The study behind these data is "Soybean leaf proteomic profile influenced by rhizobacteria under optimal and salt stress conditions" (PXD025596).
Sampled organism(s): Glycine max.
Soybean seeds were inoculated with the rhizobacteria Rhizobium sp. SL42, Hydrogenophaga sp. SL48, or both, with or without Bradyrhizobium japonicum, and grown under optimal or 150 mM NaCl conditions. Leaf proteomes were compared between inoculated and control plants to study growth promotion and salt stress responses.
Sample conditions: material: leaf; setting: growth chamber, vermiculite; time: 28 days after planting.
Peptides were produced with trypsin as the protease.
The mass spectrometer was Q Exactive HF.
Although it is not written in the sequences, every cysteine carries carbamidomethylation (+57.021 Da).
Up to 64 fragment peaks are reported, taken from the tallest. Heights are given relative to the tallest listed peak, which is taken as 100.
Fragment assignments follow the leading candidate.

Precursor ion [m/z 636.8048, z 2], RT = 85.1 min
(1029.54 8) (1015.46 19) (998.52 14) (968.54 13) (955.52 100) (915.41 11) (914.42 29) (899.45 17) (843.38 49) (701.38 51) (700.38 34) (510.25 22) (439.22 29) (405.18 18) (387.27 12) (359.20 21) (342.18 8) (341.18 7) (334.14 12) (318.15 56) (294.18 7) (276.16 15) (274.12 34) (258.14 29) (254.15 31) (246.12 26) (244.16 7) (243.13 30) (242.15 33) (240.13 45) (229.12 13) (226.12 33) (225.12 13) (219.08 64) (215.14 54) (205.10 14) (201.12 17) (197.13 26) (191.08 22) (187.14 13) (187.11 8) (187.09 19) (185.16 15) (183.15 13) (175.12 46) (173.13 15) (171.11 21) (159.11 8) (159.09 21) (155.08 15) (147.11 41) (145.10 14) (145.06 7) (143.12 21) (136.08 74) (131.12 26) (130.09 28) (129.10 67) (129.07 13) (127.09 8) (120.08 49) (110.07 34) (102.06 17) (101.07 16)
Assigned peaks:
102.06	E immonium
120.08	F immonium
129.10	y1-H2O
130.09	y1-NH3
136.08	Y immonium
145.06	b2
147.11	y1
240.13	b3-H2O
258.14	b3
276.16	y2
334.14	internal-GFE
341.18	b4-H2O
359.20	b4
405.18	internal-AGFE
439.22	y3
510.25	y4
843.38	y7
914.42	y8
1015.46	y9
Assignment: GSLTAGFEAYEK [highly likely]
Formula: C57H85N13O20
Precursor error: -6.5 ppm
Species: Glycine max
Measured neutral mass: 1271.595 Da